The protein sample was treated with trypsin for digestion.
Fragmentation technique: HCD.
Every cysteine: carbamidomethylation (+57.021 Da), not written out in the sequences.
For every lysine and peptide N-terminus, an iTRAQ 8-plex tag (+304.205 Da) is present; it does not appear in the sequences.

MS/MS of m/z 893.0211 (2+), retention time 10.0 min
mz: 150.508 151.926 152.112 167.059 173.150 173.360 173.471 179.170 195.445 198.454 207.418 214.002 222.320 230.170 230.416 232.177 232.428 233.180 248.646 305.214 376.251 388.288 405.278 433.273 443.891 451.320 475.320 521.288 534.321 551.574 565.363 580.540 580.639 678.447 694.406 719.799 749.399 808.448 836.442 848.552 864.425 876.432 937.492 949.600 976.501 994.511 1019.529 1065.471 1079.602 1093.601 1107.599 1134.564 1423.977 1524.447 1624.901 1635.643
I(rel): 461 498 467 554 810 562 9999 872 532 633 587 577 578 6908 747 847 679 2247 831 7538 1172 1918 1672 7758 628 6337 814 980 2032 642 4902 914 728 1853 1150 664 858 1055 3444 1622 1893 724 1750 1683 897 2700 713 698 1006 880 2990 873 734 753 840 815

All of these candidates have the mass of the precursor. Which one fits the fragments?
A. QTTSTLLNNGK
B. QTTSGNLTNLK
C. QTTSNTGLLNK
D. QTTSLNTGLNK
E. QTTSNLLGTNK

Answer: C
Matched b and y ions: 3 for A, 5 for B, 11 for C, 6 for D and 7 for E.

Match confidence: 0.99
Peaks accounted for:
433.273: b1
305.214: intact tag
451.320: y1
565.363: y2
836.442: b5
1107.599: b8
994.511: b7
534.321: b2
678.447: y3
937.492: b6
949.600: y6
405.278: a1
848.552: y5
808.448: a5
1079.602: a8
976.501: b7-18